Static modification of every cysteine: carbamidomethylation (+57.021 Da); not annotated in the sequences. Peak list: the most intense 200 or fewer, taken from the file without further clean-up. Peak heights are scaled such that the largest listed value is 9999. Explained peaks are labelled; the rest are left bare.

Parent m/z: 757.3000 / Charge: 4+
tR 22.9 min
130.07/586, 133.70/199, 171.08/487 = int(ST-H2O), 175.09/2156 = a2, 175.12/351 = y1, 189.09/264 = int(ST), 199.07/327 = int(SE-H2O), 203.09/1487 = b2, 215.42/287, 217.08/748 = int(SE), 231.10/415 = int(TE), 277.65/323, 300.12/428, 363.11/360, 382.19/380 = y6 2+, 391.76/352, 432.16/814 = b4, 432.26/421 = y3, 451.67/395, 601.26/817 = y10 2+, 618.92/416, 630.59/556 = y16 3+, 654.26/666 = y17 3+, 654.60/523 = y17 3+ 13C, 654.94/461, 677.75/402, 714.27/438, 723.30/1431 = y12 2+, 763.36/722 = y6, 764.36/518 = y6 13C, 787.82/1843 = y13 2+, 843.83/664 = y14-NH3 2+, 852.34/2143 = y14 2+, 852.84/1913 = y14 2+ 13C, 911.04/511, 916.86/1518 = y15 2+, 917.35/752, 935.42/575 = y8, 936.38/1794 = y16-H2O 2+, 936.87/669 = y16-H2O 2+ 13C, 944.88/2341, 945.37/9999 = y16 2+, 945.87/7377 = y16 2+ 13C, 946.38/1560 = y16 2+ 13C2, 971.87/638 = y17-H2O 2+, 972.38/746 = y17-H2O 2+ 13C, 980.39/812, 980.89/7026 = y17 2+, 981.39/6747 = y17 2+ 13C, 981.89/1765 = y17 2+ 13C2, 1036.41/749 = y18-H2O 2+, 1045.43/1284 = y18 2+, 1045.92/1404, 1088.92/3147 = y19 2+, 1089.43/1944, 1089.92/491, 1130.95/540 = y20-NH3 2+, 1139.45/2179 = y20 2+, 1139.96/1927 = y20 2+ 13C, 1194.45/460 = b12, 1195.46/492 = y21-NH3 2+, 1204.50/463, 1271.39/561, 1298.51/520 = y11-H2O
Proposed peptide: MANDSTETSEAGEEEEDHEGDSEN[+0.9840]KER
Probability correct: 0.99
Modified residues: deamidation on N24
Monoisotopic mass: 3025.1487 Da
Protein match: Synaptic vesicle membrane protein VAT-1 homolog-like (VAT1L, Q9HCJ6)
Position in protein: 388-414
Observed mass: 3025.171 Da
Residues the ladder does not order: M1-A2, N3-D4, S5-E7, E16-D17, H18-E19, G20-D21, S22-N24, K25-E26

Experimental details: The sample was taken from Homo sapiens. Fragmentation used: HCD.